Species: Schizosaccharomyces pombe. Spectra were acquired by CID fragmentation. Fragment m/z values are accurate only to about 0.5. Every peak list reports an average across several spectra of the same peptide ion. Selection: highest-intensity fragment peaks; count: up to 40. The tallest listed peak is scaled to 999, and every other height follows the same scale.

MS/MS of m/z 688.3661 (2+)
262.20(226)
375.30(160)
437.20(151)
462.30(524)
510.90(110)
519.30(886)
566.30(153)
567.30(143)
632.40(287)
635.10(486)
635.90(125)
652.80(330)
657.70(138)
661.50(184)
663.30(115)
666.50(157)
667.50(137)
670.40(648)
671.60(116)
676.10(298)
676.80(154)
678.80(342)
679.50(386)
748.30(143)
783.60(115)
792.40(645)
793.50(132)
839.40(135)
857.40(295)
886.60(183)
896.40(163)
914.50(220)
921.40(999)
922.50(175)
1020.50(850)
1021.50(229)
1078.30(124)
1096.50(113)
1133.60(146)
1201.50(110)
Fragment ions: 921.40 is y8 | 519.30 is y5 | 1020.50 is y9 | 792.40 is y7 | 462.30 is y4 | 679.50 is p-H2O++ | 857.40 is b7 | 632.40 is y6 | 1021.50 is y9 13C | 262.20 is y2 | 914.50 is b8 | 922.50 is y8 13C | 896.40 is b8-H2O | 375.30 is y3 | 566.30 is b5-H2O | 437.20 is b4-H2O | 1133.60 is y10 | 839.40 is b7-H2O | 793.50 is y7 13C | 1096.50 is b10-H2O | 1201.50 is b11 | 510.90 is y9++
Likeliest peptide: ELIVEC[Carbamidomethyl]LGSLSR (99%)
Bond coverage: 10 of 11
From protein: Uncharacterized protein C211.03 (SPBC211.03c, Q9P7R8)
Position in protein: 448-459
Species: Schizosaccharomyces pombe